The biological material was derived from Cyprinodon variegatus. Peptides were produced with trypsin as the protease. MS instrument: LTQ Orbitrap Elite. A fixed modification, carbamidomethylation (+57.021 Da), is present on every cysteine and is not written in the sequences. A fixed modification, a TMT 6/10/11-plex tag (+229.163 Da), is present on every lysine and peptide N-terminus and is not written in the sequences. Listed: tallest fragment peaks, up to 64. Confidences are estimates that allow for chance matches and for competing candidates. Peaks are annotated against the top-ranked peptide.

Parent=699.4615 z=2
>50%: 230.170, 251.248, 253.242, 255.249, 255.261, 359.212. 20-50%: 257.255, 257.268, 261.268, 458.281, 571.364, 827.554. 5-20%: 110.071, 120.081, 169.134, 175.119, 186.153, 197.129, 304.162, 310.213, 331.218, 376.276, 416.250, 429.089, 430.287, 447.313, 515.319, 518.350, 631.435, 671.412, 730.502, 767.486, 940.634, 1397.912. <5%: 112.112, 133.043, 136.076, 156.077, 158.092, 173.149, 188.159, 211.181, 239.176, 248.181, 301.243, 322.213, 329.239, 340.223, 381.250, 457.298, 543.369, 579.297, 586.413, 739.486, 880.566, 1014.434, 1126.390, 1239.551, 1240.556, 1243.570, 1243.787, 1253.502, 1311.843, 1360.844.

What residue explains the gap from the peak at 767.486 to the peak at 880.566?
Gap of 113.080 observed, consistent with residue mass 113.084 for leucine or isoleucine (L/I).

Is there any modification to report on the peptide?
Modifications to report: none.

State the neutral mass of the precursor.
Result 1396.908 Da; calc: (m/z − 1.00728) × 2.

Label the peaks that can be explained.
376.276 = y1 | 447.313 = y2 | 518.350 = y3 | 631.435 = y4 | 730.502 = y5 | 827.554 = y6 | 940.634 = y7 | 359.212 = b1 | 458.281 = b2 | 571.364 = b3 | 767.486 = b5 | 880.566 = b6 | 331.218 = a1 | 430.287 = a2 | 543.369 = a3 | 739.486 = a5 | 1397.912 = parent | 310.213 = int VLP | 381.250 = int PVLA | 230.170 = tag ion

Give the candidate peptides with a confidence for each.
EVLPVLAAK
Estimated confidence: 99%

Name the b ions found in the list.
b1, b2, b3, b5 and b6.